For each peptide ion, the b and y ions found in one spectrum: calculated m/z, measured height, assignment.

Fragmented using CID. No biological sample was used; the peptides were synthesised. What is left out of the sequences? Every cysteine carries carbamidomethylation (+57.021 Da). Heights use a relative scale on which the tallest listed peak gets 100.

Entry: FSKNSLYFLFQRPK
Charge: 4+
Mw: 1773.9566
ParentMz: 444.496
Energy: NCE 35
productMz: [134.09, 147.11, 182.10, 200.64, 235.11, 239.13, 244.17, 263.50, 264.67, 282.64, 312.52, 338.20, 339.18, 363.20, 366.87, 394.74, 400.27, 404.57, 420.72, 433.58, 468.28, 471.59, 477.25, 494.25, 511.27, 514.29, 528.33, 543.62, 549.81, 550.79, 564.28, 606.35, 624.33, 649.87, 675.39, 677.36, 688.36, 706.89, 766.41, 788.48, 814.45, 840.43, 935.55, 987.49, 1100.58]
abundance: [1, 1, 1, 1, 1, 1, 1, 1, 1, 1, 2, 2, 12, 1, 11, 4, 1, 1, 1, 1, 15, 1, 1, 1, 1, 3, 1, 16, 100, 22, 3, 2, 1, 1, 2, 4, 1, 1, 1, 1, 1, 1, 1, 1, 1]
ann: ["y3+++", "y1", "b3++", "y3++", "b2", "b4++", "y2", "y6+++", "y4++", "b5++", "y7+++", "y5++", "b6++", "b3", "y8+++", "y6++", "y3", "y9+++", "b7++", "y10+++", "y7++", "y11+++", "b4", "b8++", "b12+++", "y12+++", "y4", "b13+++", "y8++", "b9++", "b5", "y9++", "b10++", "y10++", "y5", "b6", "b11++", "y11++", "b12++", "y6", "y13++", "b7", "y7", "b8", "b9"]

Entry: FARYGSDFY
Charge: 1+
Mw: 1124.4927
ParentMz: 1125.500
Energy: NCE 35
productMz: [329.15, 375.21, 444.18, 531.21, 538.28, 588.23, 595.30, 682.33, 751.29, 797.36, 907.39, 944.43, 978.43]
abundance: [1, 2, 1, 1, 1, 1, 1, 1, 1, 100, 3, 9, 1]
ann: ["y2", "b3", "y3", "y4", "b4", "y5", "b5", "b6", "y6", "b7", "y7", "b8", "y8"]

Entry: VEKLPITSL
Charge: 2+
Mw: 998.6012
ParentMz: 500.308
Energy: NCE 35
productMz: [219.13, 229.12, 235.65, 284.18, 320.18, 357.21, 386.25, 391.24, 433.27, 434.76, 470.30, 530.32, 567.35, 643.40, 680.43, 771.50, 781.48, 868.51, 900.54]
abundance: [40, 32, 1, 2, 23, 17, 2, 4, 7, 95, 46, 57, 5, 30, 41, 100, 60, 34, 13]
ann: ["y2", "b2", "b4++", "b5++", "y3", "b3", "y7++", "b7++", "y4", "b8++", "b4", "y5", "b5", "y6", "b6", "y7", "b7", "b8", "y8"]

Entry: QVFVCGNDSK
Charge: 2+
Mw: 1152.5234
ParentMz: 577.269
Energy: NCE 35
productMz: [228.13, 234.14, 260.62, 340.64, 349.17, 375.20, 390.17, 463.71, 474.27, 513.24, 520.24, 634.30, 680.27, 691.32, 779.34, 805.37, 920.39, 926.40, 1007.43, 1025.47]
abundance: [4, 4, 1, 1, 1, 2, 3, 13, 5, 1, 100, 1, 43, 1, 11, 1, 2, 18, 1, 1]
ann: ["b2", "y2", "y5++", "y6++", "y3", "b3", "y7++", "y8++", "b4", "y9++", "y5", "b5", "y6", "b6", "y7", "b7", "b8", "y8", "b9", "y9"]

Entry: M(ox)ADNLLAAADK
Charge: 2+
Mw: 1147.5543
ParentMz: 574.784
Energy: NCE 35
productMz: [219.08, 238.13, 262.14, 294.67, 333.18, 334.11, 351.21, 404.21, 408.23, 448.15, 465.75, 475.25, 561.23, 588.34, 674.32, 701.42, 745.35, 815.46, 816.39, 887.43, 930.49, 1001.53, 1002.46]
abundance: [21, 1, 26, 1, 51, 18, 1, 73, 1, 17, 2, 100, 46, 93, 31, 31, 19, 44, 35, 21, 77, 20, 17]
ann: ["b2", "y5++", "y2", "y6++", "y3", "b3", "y7++", "y4", "y8++", "b4", "y9++", "y5", "b5", "y6", "b6", "y7", "b7", "y8", "b8", "b9", "y9", "y10", "b10"]

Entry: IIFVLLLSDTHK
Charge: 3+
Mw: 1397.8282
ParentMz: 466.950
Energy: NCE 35
productMz: [147.11, 193.11, 227.18, 284.17, 294.14, 350.68, 374.24, 385.22, 407.23, 473.31, 500.25, 513.30, 586.84, 587.28, 626.87, 643.38, 699.48, 700.36, 812.56, 813.45, 926.53, 1014.62, 1025.60]
abundance: [1, 1, 12, 1, 1, 1, 1, 1, 1, 1, 1, 4, 94, 100, 1, 18, 1, 2, 1, 1, 1, 1, 1]
ann: ["y1", "y3++", "b2", "y2", "y5++", "y6++", "b3", "y3", "y7++", "b4", "y4", "y9++", "y10++", "y5", "b11++", "y11++", "b6", "y6", "b7", "y7", "y8", "b9", "y9"]

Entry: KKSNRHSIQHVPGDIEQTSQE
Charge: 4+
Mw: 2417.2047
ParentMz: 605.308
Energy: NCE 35
productMz: [205.46, 251.15, 257.20, 276.12, 280.16, 307.69, 317.85, 344.23, 363.15, 376.22, 406.23, 419.74, 464.20, 471.60, 476.28, 528.95, 540.31, 592.26, 602.29, 614.37, 658.37, 670.31, 692.33, 706.90, 721.30, 721.35, 734.34, 735.41, 751.43, 764.04, 790.88, 792.92, 834.38, 834.40, 838.46, 849.46, 902.93, 913.98, 949.41, 951.55, 978.01, 980.98, 1006.43, 1028.54, 1038.00, 1072.05, 1079.61, 1081.51, 1103.49, 1202.55, 1216.67, 1315.73]
abundance: [1, 1, 1, 21, 1, 1, 1, 1, 12, 1, 3, 1, 11, 1, 1, 13, 2, 100, 1, 1, 41, 1, 4, 1, 14, 14, 1, 1, 1, 3, 1, 5, 3, 3, 1, 2, 1, 4, 1, 1, 2, 1, 1, 1, 1, 1, 1, 1, 1, 1, 1, 1]
ann: ["b5+++", "b6+++", "b2", "y2", "b7+++", "b5++", "b8+++", "b3", "y3", "b6++", "b10+++", "b7++", "y4", "b12+++", "b8++", "b14+++", "b9++", "y5", "y16+++", "b5", "b11++", "y12++", "y18+++", "b12++", "y6", "y19+++", "y13++", "b13++", "b6", "y20+++", "y14++", "b14++", "y7", "y15++", "b7", "b15++", "y16++", "b16++", "y8", "b8", "b17++", "y17++", "y9", "b18++", "y18++", "b19++", "b9", "y19++", "y10", "y11", "b10", "b11"]